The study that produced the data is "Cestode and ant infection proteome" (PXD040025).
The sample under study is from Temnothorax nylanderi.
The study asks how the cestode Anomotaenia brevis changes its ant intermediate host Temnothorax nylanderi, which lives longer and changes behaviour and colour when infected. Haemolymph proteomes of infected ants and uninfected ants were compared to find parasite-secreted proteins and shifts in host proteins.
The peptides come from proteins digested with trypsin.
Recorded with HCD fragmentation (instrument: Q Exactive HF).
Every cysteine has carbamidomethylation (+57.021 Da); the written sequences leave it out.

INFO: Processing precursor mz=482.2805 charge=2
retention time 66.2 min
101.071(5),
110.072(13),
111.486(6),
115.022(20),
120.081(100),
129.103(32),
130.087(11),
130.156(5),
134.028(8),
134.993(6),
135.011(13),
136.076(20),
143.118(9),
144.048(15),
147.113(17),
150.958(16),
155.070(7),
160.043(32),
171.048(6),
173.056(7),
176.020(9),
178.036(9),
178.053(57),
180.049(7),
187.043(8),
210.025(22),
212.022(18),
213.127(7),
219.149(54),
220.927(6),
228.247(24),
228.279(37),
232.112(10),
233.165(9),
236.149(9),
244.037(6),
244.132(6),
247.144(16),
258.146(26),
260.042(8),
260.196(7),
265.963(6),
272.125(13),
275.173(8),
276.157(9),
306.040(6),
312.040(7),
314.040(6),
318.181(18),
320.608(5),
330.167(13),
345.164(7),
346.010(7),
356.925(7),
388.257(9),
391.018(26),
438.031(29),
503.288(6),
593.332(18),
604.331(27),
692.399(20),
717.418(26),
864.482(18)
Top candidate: VFITDLQK
Confidence: near certain, 99%
Precursor mass error: +2.9 ppm | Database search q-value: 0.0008 | Observed mass: 962.546 Da | Residues whose order the peaks leave open: none
Labelled peaks: imm Q at 101.071 | imm F at 120.081 | y1-H2O at 129.103 | y1-NH3 at 130.087 | y1 at 147.113 | a2 at 219.149 | b2 at 247.144 | y2-NH3 at 258.146 | y2 at 275.173 | internal ITD at 330.167 | y3 at 388.257 | y4 at 503.288 | y5 at 604.331 | y6 at 717.418 | y7 at 864.482